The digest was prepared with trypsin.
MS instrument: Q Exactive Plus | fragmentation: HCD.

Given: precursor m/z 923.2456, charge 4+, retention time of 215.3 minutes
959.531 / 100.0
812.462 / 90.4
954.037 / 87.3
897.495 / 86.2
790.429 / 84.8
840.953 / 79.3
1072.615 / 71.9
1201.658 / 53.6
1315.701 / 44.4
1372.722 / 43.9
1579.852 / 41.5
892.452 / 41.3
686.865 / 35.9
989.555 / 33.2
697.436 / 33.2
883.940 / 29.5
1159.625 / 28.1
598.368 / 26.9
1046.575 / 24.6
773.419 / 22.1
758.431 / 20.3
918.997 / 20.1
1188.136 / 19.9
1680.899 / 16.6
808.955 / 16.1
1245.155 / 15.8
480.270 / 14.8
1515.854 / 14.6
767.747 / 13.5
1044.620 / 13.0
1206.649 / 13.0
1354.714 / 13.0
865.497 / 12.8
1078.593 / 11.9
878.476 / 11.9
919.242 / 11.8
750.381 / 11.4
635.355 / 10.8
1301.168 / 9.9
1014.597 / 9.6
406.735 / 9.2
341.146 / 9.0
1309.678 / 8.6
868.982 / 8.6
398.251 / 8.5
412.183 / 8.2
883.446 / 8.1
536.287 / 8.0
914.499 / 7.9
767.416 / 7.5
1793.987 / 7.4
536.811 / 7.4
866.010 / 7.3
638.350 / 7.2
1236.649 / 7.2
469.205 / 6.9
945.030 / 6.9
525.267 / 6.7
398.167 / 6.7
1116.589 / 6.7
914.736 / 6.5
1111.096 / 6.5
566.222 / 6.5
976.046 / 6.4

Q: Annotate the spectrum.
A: 536.29 -> y4; 635.36 -> y5 +V; 750.38 -> y6 +D; 878.48 -> y7 +K; 1078.59 -> y9 +SL; 1206.65 -> y10 +Q; 1579.85 -> y13 +PYI; 790.43 -> y13^2+; 1680.90 -> y14 +T; 840.95 -> y14^2+; 1793.99 -> y15 +L; 897.50 -> y15^2+; 954.04 -> y16^2+ +L; 989.56 -> y17^2+ +A; 1046.58 -> y18^2+ +N; 1111.10 -> y19^2+ +E; 1159.63 -> y20^2+ +P; 773.42 -> y20^3+; 1188.14 -> y21^2+ +G; 1245.16 -> y22^2+ +N; 1309.68 -> y23^2+ +E; 398.25 -> b3 +RIQ; 598.37 -> b5 +SI; 697.44 -> b6 +V; 812.46 -> b7 +D; 406.74 -> b7^2+; 959.53 -> b8 +F; 480.27 -> b8^2+; 1072.62 -> b9 +I; 536.81 -> b9^2+; 1201.66 -> b10 +E; 1315.70 -> b11 +N; 1372.72 -> b12 +G; 686.87 -> b12^2+; 892.45 -> b16^2+; 1014.60 -> y9-CH4SO; 1515.85 -> y13-CH4SO; 758.43 -> y13-CH4SO^2+; 808.96 -> y14-CH4SO^2+; 865.50 -> y15-CH4SO^2+; 945.03 -> y16-H2O^2+; 1236.65 -> y22-NH3^2+; 1301.17 -> y23-NH3^2+; 1354.71 -> b12-H2O; 883.45 -> b16-H2O^2+; 883.94 -> b16-NH3^2+; 1044.62 -> a9; 341.15 -> internal PEN; 398.17 -> internal ENGP; 412.18 -> internal PENA; 525.27 -> internal PENAL; 638.35 -> internal PENALL

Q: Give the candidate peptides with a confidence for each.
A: RIQSIVDFIENGPENALLTPYIQSLKDVTIM[Oxidation]R (confidence 99%)

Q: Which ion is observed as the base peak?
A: The peak at m/z 959.531 is the ion b8, which here means the first 8 residues (RIQSIVDF), charge 1+.

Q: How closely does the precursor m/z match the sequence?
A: Calc. m/z 923.2447, error +0.9 ppm.

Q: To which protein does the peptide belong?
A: Eukaryotic translation initiation factor 3 subunit A (eIF3a, Q9VN25), residues 410 to 441.

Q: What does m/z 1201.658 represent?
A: mz=1201.658; ion=b10; description=the first 10 residues (RIQSIVDFIE), charge 1+